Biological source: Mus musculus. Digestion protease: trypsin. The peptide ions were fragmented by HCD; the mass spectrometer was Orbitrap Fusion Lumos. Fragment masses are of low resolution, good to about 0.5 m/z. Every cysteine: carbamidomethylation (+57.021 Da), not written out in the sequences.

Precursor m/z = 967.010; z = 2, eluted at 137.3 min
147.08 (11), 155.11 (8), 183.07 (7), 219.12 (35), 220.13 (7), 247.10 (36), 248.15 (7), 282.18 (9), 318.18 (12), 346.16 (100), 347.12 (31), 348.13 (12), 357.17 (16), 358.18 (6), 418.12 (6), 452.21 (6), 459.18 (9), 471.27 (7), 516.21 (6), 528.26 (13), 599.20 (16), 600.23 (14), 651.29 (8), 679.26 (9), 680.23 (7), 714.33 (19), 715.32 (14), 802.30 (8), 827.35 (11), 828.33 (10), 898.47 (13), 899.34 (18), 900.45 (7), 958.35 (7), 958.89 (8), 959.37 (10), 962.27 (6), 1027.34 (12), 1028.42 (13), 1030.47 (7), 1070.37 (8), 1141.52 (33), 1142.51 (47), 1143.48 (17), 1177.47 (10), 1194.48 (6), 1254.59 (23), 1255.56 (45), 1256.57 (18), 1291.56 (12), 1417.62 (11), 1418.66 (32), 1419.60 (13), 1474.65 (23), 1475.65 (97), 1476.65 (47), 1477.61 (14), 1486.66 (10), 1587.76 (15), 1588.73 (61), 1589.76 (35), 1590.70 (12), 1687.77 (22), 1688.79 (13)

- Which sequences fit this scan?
    M[+15.9949]VVLGYINEAIDAGNPLK (very high, 99%)

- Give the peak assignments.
  y1 at 147.08 | a2 at 219.12 | b2 at 247.10 | a3 at 318.18 | b3 at 346.16 | y3 at 357.17 | b4 at 459.18 | y4 at 471.27 | b5 at 516.21 | y5 at 528.26 | y6 at 599.20 | a6 at 651.29 | b6 at 679.26 | y7 at 714.33 | y8 at 827.35 | y9 at 898.47 | precursor-NH3^2 at 958.89 | y10 at 1027.34 | y11 at 1141.52 | y12 at 1254.59 | y13 at 1417.62 | y14 at 1474.65 | y15 at 1587.76

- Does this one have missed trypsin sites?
  None were missed.

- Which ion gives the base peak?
  At m/z 346.16: b3, corresponding to the first 3 residues (MVV), charge 1+.

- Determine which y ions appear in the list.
  y1, y3, y4, y5, y6, y7, y8, y9, y10, y11, y12, y13, y14 and y15.

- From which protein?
  Ras GTPase-activating-like protein IQGAP2 (Iqgap2, Q3UQ44), residues 454 to 471.